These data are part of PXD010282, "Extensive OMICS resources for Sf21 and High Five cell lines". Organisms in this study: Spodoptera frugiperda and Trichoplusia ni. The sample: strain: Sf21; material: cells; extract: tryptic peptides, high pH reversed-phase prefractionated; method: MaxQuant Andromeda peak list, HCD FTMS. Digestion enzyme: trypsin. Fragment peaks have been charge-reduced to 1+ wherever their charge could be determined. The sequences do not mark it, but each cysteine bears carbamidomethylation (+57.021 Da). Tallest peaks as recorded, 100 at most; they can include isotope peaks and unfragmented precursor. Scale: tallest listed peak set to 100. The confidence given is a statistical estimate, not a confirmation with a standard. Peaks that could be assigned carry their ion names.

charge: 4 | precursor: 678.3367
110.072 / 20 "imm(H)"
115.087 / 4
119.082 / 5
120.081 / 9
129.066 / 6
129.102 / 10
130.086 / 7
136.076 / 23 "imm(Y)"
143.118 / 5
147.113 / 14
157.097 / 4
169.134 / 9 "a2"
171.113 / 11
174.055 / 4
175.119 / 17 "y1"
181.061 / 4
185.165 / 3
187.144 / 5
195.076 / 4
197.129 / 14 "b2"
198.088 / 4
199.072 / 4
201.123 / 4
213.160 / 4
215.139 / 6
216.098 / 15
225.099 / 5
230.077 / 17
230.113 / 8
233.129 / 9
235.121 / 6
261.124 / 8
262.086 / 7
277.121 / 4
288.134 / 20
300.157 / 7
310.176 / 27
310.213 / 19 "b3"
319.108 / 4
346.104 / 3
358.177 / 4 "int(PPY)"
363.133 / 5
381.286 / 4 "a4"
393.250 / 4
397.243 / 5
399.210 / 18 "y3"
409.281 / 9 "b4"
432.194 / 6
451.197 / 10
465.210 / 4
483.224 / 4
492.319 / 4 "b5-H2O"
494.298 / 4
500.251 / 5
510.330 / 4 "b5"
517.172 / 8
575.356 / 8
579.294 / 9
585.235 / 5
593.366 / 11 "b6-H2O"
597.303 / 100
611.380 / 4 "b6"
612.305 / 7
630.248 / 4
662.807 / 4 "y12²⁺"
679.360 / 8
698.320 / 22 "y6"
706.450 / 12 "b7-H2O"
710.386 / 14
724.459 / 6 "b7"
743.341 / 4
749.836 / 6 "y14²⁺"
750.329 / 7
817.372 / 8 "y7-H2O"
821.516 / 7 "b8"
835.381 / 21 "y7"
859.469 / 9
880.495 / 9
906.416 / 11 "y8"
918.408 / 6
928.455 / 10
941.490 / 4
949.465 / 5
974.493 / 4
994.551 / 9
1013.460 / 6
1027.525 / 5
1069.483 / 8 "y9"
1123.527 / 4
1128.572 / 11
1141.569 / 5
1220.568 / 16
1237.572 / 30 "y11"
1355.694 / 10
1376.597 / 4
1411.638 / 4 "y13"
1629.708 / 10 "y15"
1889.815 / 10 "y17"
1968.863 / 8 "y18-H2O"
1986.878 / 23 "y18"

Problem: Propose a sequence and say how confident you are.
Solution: {"PVLVTTLPPYMSSSPAYAHSPDSHR": 0.99}